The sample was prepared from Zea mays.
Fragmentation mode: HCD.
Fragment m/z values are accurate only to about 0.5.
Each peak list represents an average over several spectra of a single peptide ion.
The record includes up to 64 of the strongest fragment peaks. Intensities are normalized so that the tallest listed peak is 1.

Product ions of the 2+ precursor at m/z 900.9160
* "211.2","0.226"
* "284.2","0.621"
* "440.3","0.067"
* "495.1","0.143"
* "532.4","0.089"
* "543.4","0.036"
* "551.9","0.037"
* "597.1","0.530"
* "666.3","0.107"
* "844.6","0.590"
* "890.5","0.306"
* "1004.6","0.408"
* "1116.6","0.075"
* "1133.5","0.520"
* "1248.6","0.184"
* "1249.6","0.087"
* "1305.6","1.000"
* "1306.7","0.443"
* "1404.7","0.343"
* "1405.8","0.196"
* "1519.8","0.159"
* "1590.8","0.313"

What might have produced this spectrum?
* LPADVGDENGETAIDER	firm, 99%

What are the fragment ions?
y4 (532.4), y8 (890.5), y9 +N (1004.6), y10 +E (1133.5), y11 +D (1248.6), y12 +G (1305.6), y13 +V (1404.7), y14 +D (1519.8), y15 +A (1590.8), y16^2+ +P (844.6), b2 +LP (211.2), y10-NH3 (1116.6), y11 isotope (1249.6), y12 isotope (1306.7), y13 isotope (1405.8)

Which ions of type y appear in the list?
y4, y8, y9, y10, y11, y12, y13, y14, y15 and y16.

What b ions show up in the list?
b2.